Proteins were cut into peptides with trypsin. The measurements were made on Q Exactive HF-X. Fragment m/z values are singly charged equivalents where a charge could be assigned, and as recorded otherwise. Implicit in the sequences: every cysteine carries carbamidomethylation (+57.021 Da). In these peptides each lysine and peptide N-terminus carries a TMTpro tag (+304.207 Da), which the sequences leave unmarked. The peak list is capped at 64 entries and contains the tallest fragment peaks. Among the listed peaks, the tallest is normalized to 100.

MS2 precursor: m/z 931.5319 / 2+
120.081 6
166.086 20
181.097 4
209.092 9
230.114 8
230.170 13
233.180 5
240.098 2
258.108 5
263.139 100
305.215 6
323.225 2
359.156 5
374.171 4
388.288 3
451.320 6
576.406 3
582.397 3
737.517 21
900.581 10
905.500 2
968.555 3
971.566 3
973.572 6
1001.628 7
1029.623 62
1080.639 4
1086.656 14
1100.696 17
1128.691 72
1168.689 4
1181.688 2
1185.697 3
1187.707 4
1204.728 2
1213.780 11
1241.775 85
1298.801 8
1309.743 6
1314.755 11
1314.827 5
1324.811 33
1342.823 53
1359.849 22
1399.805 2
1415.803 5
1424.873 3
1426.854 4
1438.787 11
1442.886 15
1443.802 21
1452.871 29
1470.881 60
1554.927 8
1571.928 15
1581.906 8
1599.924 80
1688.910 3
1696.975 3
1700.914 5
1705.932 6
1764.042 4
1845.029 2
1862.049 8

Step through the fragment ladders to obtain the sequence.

For the precursor at m/z 931.5319 in charge state 2+, the neutral mass is 1861.049 Da.

b series from the N-terminal end, starting value H+ (1.007):
b1 737.517: +736.510 = K(+304.21) with the terminal +304.21
b2 900.581: +163.064 = Y
b3 1029.623: +129.042 = E
b4 1128.691: +99.068 = V
b5 1241.775: +113.084 = L/I
b6 1342.823: +101.048 = T
b7 1470.881: +128.058 = Q
b8 1599.924: +129.043 = E
b9 1696.975: +97.051 = P
MH+ less water exceeds the last b ion by 147.07, corresponding to F

The peptide in the match is KYEVLTQEPF, at 1861.048 Da by calculation. The steps do not tell L from I, so the letters chosen there are not shown by the ladders.

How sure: 0.99
Annotation: y(2) 263.139, b(5) 1241.775, b(8) 1599.924, b(4) 1128.691, b(3) 1029.623, b(7) 1470.881, b(6) 1342.823, b(6)-H2O 1324.811, b(7)-H2O 1452.871, b(1) 737.517, y(1) 166.086, a(4) 1100.696, a(8) 1571.928, a(7) 1442.886, a(5) 1213.780, b(2) 900.581, b(8)-H2O 1581.906, internal-TQ 230.114, precursor 1862.049, a(3) 1001.628, whole tag 305.215, imm F 120.081, a(6) 1314.827, internal-TQE 359.156, internal-QE 258.108, y(3)-H2O 374.171, b(9) 1696.975, internal-QE-H2O 240.098